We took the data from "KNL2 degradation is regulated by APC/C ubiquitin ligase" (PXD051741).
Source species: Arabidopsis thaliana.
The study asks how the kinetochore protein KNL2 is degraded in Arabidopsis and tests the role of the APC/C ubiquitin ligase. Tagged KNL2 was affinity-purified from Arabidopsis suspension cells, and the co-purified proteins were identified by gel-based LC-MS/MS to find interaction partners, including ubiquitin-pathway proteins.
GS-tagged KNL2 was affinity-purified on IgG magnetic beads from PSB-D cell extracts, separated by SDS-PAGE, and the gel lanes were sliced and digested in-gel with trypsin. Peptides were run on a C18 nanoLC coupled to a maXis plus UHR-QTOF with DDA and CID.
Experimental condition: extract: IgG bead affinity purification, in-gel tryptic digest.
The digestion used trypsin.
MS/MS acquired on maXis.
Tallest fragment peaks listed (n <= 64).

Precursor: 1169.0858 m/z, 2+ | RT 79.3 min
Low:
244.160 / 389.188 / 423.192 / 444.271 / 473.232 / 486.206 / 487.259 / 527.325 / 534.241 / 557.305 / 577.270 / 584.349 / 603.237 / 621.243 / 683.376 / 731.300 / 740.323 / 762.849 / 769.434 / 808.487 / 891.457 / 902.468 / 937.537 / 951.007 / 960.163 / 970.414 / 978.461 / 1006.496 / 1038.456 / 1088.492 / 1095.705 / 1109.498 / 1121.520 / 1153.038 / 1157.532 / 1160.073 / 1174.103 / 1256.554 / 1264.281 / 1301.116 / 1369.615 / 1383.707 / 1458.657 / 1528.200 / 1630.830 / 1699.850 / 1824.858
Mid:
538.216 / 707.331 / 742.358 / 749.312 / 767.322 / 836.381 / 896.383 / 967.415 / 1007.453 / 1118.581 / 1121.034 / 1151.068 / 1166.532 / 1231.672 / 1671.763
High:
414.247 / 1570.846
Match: DASYTTQPLELLNALSFDNPK
Match confidence: 90%
Alternatives: n/a
Modifications: none | Chemical formula: C104H161N25O36 | Monoisotopic mass: 2336.1536 Da | Share of listed intensity explained: 29% | Bond coverage: 8 of 20 | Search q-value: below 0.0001 | Order not fixed by the main ion series: D1-Y4, T6-Q7, P8-E10, L12-N13, A14-L15, S16-F17, D18-K21
What each peak is: [(1570.846, "y14"), (749.312, "b7-H2O"), (707.331, "y6"), (767.322, "b7"), (1231.672, "y11"), (538.216, "b5"), (1118.581, "y10"), (1160.073, "p-H2O++"), (473.232, "y4"), (1088.492, "b10-H2O"), (1699.850, "b16-H2O"), (951.007, "y17++"), (891.457, "y8"), (621.243, "b6-H2O"), (1630.830, "b15")]